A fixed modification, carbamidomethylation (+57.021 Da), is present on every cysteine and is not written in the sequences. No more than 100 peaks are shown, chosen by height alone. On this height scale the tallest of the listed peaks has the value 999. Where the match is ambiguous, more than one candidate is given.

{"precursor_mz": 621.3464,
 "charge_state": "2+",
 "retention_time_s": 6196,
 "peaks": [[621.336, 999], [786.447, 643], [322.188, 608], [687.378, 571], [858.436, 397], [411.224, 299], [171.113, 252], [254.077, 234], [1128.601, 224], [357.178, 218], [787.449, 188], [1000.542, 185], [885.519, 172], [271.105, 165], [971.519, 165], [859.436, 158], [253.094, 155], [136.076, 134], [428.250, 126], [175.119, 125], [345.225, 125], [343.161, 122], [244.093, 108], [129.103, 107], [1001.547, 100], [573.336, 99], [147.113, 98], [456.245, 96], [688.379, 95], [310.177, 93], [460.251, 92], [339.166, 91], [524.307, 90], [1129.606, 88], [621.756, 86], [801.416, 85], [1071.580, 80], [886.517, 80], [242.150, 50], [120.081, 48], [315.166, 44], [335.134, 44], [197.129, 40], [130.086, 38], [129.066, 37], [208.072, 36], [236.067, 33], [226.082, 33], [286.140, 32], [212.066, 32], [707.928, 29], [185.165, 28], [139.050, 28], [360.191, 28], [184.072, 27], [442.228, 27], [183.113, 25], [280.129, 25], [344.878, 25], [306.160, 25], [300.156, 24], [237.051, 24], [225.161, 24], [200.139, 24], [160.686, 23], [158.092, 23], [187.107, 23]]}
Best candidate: LGADVVNLDVAR
Probability: 0.99
Alternatives: none close
Mods: none
Elemental formula: C53H92N16O18
Error: +0.6 ppm
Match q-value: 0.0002
Protein: Aspartate carbamoyltransferase (pyrB, B9L8G4)
Order taken from the database: V10-A11
Assigned peaks:
ion	m/z
y1	175.119
y3	345.225
y4	460.251
y5	573.336
y6	687.378
y7	786.447
y8	885.519
y9	1000.542
y10	1071.580
y11	1128.601
b2	171.113
b3	242.150
b4	357.178
b5	456.245
y1-NH3	158.092
b4-H2O	339.166
a5	428.250
int GA	129.066
int GAD	244.093
int ADV	286.140
int NLD	343.161
int VNLD	442.228
y6 13C	688.379
y7 13C	787.449
y8 13C	886.517
y9 13C	1001.547
y11 13C	1129.606

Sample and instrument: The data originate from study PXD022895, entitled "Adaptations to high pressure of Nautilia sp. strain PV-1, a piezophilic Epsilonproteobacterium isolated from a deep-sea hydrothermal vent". The material is from Nautilia sp. PV-1. Sample details: strain: PV-1; material: cells; genome: NZ_CP026530. Digest: trypsin. Analysis was carried out on Q Exactive HF.